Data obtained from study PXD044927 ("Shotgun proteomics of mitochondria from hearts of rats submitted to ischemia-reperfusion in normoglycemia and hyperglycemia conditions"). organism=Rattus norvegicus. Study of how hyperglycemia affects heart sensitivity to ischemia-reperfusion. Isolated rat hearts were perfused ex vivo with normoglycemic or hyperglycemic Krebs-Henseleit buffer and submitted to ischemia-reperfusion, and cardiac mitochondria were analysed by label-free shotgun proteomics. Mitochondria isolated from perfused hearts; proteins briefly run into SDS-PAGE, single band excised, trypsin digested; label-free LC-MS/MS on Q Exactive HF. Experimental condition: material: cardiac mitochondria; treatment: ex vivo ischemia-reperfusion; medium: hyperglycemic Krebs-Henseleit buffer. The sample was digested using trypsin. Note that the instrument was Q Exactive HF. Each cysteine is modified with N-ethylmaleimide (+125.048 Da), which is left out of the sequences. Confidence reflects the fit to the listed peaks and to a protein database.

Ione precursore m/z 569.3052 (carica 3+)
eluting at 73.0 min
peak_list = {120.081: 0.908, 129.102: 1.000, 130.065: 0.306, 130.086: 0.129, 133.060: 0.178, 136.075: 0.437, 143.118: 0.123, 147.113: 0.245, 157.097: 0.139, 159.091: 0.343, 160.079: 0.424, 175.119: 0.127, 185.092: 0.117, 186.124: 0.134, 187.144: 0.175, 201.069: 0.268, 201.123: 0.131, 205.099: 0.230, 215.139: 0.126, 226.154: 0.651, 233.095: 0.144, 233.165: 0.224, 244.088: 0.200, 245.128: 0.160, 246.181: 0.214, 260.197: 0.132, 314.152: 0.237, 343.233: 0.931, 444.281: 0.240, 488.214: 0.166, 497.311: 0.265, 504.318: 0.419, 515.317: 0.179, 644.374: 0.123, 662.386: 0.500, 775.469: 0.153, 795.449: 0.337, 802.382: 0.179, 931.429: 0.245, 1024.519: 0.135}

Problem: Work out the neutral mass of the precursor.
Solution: It comes to 1704.894 Da, via (m/z − 1.00728) × 3.

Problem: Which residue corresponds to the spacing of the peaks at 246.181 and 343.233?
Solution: Between the peaks lies a gap of 97.052, matching proline (P), for which the residue mass is 97.053.

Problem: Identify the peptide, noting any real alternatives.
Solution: MGKLEGWELFATPKV, very strong

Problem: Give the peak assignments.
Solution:
Imm-F	120.081
Imm-W	159.091
y2	246.181
y3	343.233
y4	444.281
y5-H2O	497.311
y5	515.317
y6-H2O	644.374
y6	662.386
y7	775.469
b7	802.382
b8	931.429